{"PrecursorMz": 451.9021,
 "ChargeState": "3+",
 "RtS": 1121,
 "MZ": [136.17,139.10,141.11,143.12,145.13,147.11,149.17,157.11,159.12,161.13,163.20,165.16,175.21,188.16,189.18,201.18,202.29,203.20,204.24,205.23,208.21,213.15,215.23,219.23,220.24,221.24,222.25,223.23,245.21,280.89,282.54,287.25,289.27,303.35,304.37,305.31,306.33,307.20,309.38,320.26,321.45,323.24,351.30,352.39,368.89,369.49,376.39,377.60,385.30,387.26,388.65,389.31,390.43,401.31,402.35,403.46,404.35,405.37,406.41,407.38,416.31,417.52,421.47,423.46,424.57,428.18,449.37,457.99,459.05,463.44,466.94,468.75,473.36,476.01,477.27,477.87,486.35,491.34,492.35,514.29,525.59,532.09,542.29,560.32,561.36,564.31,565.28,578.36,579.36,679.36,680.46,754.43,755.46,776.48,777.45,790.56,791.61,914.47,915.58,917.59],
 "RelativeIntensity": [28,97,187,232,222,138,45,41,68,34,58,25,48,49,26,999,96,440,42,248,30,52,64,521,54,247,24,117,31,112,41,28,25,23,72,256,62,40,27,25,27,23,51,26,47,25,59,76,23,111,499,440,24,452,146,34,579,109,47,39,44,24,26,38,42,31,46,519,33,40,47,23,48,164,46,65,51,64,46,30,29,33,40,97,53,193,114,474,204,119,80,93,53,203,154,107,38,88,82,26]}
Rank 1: (+304.21)-VSSPDYPER [very high, 99%]
Modifications: an iTRAQ 8-plex tag on the N-terminus
Elemental formula: C52[13C]7H92N15[15N]O20
Monoisotopic mass: 1352.6879 Da
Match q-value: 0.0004
Protein match: 6-phosphofructo-2-kinase/fructose-2,6-bisphosphatase 2 (Pfkfb2, Q9JJH5)
Position in protein: 176-184
Residues whose order the peaks leave open: P7-E8
Matched peaks:
Y immonium	136.17
y1	175.21
y3²⁺	201.18
a1	376.39
y6²⁺	388.65
y3	401.31
y3 iso1	402.35
b1	404.35
b1 iso1	405.37
b2-H2O	473.36
y8²⁺	476.01
b2	491.34
b3-H2O	560.32
y4	564.31
b3	578.36
b3 iso1	579.36
y5	679.36
y6	776.48
b5	790.56
b5 iso1	791.61

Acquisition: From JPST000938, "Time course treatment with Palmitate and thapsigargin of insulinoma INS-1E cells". Sample species: Rattus rattus. Conditions of this sample: material: INS-1E insulinoma cells; strain: INS-1E. Digestion: trypsin. The measurements used LTQ Orbitrap Velos as the mass spectrometer and CID for fragmentation. The fragment scans are low resolution (about ±0.5 m/z).